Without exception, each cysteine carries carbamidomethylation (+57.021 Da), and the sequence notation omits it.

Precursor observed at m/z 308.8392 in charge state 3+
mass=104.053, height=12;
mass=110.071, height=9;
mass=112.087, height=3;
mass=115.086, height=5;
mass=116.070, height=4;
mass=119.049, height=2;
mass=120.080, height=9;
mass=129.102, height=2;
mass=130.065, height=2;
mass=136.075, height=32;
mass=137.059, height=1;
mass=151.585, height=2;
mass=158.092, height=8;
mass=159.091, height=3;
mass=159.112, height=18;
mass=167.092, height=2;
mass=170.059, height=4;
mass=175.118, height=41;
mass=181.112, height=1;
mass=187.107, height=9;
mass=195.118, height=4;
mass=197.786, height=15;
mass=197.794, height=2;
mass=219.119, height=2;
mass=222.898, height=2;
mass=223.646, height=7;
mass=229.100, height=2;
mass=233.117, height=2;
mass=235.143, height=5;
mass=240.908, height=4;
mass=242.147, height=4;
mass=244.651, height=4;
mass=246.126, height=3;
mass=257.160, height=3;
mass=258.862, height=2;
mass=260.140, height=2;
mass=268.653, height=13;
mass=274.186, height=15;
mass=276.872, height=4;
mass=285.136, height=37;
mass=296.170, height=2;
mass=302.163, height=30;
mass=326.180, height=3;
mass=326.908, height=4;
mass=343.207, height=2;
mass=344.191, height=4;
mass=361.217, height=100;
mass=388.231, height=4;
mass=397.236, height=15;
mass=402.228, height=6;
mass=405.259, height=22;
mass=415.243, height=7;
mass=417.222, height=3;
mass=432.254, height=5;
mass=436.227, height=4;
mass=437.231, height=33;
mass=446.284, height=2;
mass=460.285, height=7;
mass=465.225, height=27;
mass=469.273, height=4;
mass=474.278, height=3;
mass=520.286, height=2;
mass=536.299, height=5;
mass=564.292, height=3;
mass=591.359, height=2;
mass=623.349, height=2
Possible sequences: {"MLGSVYVR": 0.60}
Fragment assignments: 104.053 -> M immonium, 112.087 -> R-NH3 immonium, 136.075 -> Y immonium, 158.092 -> y1-NH3, 175.118 -> y1, 257.160 -> y2-NH3, 274.186 -> y2, 388.231 -> y7-H2O++, 397.236 -> y7++, 623.349 -> y5

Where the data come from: Taxonomy: Homo sapiens. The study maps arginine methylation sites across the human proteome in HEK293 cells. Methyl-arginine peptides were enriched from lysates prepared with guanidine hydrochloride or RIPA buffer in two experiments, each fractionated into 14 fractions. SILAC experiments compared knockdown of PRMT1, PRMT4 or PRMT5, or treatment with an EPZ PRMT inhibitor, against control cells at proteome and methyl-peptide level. Conditions of this sample: strain: HEK293; material: cells; method: SILAC labelling; fraction: 09. Peptide fragmentation: HCD.